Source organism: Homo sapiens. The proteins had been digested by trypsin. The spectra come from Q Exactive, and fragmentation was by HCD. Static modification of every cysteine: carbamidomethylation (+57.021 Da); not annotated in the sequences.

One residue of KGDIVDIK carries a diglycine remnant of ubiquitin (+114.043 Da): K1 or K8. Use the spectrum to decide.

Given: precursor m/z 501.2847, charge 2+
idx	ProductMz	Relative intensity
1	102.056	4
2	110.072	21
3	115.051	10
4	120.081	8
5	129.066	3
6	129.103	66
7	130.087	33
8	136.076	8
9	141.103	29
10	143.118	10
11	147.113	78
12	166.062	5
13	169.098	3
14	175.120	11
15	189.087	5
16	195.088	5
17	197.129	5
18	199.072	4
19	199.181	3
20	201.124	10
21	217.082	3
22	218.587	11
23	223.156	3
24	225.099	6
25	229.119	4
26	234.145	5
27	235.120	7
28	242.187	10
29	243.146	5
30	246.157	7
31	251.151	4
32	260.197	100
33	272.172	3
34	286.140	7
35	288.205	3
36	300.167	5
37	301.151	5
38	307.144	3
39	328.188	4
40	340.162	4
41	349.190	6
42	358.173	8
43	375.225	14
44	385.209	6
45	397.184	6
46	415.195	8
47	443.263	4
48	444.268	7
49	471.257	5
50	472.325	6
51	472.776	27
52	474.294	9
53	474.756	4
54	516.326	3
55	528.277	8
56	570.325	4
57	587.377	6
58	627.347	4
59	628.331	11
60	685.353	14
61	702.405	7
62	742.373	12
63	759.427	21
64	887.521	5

K[+114.0429]GDIVDIK, with K1 as the site. For y1 at 147.113, y2 at 260.197 and y7 at 759.427, K1 gives a match and placement on K8 gives none.

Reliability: confident
Matched peaks: y1 +K 147.11 | y2 +I 260.20 | y3 +D 375.23 | y4 +V 474.29 | y5 +I 587.38 | y6 +D 702.41 | y7 +G 759.43 | b2 +K[+114.0429]G 300.17 | b3 +D 415.20 | b4 +I 528.28 | b5 +V 627.35 | b6 +D 742.37 | y1-H2O 129.10 | y1-NH3 130.09 | y2-H2O 242.19 | b3-H2O 397.18 | a2 272.17 | int DI-CO 201.12 | int DI 229.12 | int GDI 286.14 | int DIV 328.19 | int GDIV 385.21